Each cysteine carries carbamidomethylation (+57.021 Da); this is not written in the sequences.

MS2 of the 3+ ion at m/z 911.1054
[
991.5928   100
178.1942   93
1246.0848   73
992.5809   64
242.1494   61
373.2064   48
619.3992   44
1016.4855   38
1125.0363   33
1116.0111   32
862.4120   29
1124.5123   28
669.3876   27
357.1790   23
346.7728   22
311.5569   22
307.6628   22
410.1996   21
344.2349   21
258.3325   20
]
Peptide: IQDQSEEEEEEEKHPPKPAKPEK
Confidence: good, 90%
Formula: C116H183N31O45; Calculated monoisotopic mass: 2730.2984 Da; Precursor mass error: -1.5 ppm; Backbone bonds with an ion: 6 of 22; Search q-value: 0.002; Protein: ATP-binding cassette sub-family F member 1 (ABCF1, Q8NE71); Species: Homo sapiens; Peptide ends: one end was not made by the enzyme
Annotation:
[
991.5928   100 = y9
178.1942   93 = ?
1246.0848   73 = ?
992.5809   64 = ?
242.1494   61 = b2
373.2064   48 = y3
619.3992   44 = ?
1016.4855   38 = ?
1125.0363   33 = ?
1116.0111   32 = b19^2
862.4120   29 = ?
1124.5123   28 = ?
669.3876   27 = y6
357.1790   23 = b3
346.7728   22 = ?
311.5569   22 = ?
307.6628   22 = ?
410.1996   21 = ?
344.2349   21 = ?
258.3325   20 = ?
]

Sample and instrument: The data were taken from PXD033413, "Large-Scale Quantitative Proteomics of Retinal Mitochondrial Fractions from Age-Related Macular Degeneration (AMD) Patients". Taxonomy: Homo sapiens. Sample conditions: material: retinal pigment epithelium, organelle-enriched fraction; clinical group: no AMD (Minnesota Grading System stage 1). The digestion used trypsin. Spectra from Orbitrap Fusion Lumos.